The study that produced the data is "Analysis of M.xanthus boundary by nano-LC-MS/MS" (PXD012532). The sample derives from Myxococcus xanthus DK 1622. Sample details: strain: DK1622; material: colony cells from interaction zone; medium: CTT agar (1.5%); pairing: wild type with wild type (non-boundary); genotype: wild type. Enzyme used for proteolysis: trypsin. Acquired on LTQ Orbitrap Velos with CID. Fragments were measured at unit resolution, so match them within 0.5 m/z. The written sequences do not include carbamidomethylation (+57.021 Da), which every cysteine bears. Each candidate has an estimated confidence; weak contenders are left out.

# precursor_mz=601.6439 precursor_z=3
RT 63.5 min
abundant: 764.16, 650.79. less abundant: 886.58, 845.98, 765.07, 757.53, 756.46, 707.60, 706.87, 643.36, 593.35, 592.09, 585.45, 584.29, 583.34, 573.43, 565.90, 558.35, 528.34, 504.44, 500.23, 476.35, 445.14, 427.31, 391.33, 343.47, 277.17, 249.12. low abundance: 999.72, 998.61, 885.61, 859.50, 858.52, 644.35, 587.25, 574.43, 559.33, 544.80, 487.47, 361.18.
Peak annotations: a2 249.12, b2 277.17, b3 391.33, y3 427.31, y7²⁺ 445.14, a4 476.35, b4 504.44, y9²⁺ 544.80, y10²⁺ 593.35, y11²⁺ 650.79, y12²⁺ 706.87, y13²⁺ 764.16
ID: IYNINPTVAYQVHDR 99%
Modifications: none
Matched intensity: 52%
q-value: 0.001
Observed mass: 1801.910 Da